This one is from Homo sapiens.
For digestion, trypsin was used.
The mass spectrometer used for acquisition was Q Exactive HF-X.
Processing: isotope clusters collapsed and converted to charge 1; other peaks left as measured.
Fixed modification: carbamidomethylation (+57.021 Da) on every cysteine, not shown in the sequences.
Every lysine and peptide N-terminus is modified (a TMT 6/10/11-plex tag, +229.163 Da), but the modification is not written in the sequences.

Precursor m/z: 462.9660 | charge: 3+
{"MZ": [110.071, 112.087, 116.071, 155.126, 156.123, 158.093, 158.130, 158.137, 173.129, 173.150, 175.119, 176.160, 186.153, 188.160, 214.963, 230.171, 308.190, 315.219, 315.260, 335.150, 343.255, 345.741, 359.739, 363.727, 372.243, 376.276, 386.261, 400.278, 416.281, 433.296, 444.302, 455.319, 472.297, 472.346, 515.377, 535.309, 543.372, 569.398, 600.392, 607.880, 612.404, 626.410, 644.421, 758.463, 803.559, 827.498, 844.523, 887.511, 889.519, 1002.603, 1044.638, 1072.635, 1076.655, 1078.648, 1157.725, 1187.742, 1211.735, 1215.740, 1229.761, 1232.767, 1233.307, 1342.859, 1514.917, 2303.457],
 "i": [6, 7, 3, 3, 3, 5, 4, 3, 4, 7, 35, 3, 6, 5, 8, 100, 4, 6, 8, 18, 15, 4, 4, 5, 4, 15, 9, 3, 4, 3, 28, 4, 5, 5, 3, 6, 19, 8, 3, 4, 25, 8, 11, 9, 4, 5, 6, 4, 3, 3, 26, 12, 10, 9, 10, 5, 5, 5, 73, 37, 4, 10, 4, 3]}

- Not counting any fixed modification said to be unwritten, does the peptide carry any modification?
  No reportable modification.

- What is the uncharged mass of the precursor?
  That works out to 1385.876 Da: (m/z − 1.00728) × 3.

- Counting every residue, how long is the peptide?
  Residue count: 8.

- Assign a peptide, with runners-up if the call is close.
  #1 LTVTNPKR 0.99

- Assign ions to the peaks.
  {"112.087": "imm R-NH3", "158.093": "y1-NH3", "175.119": "y1", "230.171": "whole tag", "315.219": "y3²⁺", "315.260": "a1", "343.255": "b1", "363.727": "y4-NH3²⁺", "372.243": "y4²⁺", "444.302": "b2", "472.297": "y6²⁺", "515.377": "a3", "543.372": "b3", "612.404": "y3-NH3", "626.410": "b4-H2O", "644.421": "b4", "758.463": "b5", "827.498": "y5-NH3", "844.523": "y5", "1044.638": "y7"}

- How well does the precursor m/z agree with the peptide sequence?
  The computed m/z is 462.9660; the error is therefore +0.1 ppm.

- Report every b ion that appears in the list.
  b1, b2, b3, b4 and b5.

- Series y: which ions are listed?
  y1, y3, y4, y5, y6 and y7.